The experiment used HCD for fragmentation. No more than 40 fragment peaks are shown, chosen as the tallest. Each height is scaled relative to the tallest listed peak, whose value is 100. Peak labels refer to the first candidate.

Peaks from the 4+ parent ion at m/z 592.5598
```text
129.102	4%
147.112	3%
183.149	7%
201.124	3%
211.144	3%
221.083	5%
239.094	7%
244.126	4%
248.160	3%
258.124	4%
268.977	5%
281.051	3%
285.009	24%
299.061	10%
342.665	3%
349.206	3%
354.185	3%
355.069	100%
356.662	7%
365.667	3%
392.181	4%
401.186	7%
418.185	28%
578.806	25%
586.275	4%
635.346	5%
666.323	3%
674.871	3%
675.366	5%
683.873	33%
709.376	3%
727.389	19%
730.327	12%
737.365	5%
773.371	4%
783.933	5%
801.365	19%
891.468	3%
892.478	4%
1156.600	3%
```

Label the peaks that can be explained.
147.11 is y1; 248.16 is y2; 349.21 is y3; 1156.60 is y11; 578.81 is y11(2+); 683.87 is y13(2+); 727.39 is y14(2+); 783.93 is y15(2+); 891.47 is y18(2+); 418.19 is b3; 258.12 is b4(2+); 586.28 is b5; 730.33 is b7; 365.67 is b7(2+); 801.37 is b8; 401.19 is b8(2+); 129.10 is y1-H2O; 674.87 is y13-H2O(2+); 675.37 is y13-NH3(2+); 354.19 is b3-CH4SO; 356.66 is b7-H2O(2+); 737.37 is b8-CH4SO; 392.18 is b8-H2O(2+); 773.37 is a8; 183.15 is PL-CO internal; 201.12 is LS internal; 211.14 is PL internal

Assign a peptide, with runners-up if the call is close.
- RM[+15.9949]NPASGALSPLPRPNGTANTTK, probability 99%

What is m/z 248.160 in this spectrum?
The peak at m/z 248.160 is the ion y2, which here means the last 2 residues (TK), charge 1+.

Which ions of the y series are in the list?
y1, y2, y3, y11, y13, y14, y15 and y18.